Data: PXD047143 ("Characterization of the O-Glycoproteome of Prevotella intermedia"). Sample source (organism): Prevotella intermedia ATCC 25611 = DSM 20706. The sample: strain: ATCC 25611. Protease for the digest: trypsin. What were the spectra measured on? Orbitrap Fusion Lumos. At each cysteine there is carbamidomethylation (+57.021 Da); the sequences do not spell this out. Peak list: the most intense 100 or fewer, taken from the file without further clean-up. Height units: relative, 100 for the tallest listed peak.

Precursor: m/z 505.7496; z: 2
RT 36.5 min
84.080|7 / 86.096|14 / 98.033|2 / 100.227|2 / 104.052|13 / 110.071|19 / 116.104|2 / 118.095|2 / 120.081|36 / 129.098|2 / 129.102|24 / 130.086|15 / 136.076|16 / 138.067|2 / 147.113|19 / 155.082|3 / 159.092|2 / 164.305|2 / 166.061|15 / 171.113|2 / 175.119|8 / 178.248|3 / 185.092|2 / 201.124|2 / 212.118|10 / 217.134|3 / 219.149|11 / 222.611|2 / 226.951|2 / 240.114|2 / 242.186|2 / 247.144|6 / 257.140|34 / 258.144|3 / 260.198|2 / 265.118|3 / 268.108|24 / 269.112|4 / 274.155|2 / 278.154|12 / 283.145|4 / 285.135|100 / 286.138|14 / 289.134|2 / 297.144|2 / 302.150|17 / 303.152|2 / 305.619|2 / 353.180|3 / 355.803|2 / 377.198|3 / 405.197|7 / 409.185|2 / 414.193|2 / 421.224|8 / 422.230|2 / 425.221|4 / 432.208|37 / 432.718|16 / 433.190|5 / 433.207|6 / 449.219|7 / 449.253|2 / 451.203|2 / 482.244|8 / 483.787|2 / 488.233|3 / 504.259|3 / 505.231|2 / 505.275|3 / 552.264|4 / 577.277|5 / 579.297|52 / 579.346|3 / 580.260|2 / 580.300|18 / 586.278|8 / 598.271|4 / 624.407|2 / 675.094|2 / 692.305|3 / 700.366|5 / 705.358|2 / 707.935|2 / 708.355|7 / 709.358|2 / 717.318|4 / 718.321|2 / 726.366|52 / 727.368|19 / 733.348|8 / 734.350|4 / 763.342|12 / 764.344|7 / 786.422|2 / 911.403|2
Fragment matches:
* 84.080 = imm(K-17)
* 104.052 = imm(M)
* 110.071 = imm(H)
* 120.081 = imm(F)
* 129.102 = y1-18
* 130.086 = y1-17
* 147.113 = y1
* 155.082 = int. PG
* 257.140 = a2
* 258.144 = a2 isotope
* 278.154 = y2
* 285.135 = b2
* 286.138 = b2 isotope
* 302.150 = int. FPG
* 303.152 = int. FPG isotope
* 414.193 = b3-18
* 425.221 = y3
* 432.208 = b3
* 433.190 = int. PGFM
* 449.219 = int. FPGF
* 482.244 = y4
* 579.297 = y5
* 580.300 = y5 isotope
* 586.278 = b5
* 726.366 = y6
* 727.368 = y6 isotope
* 733.348 = b6
* 734.350 = b6 isotope
Possible peptides: {"FHFPGFMK": "high, 99%"}
Formula: C51H67N11O9S; Theoretical neutral mass: 1009.4844 Da; Intensity explained: 64%; Bonds covered: 6 of 7; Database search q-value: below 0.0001; Residues the ladder does not order: F1-H2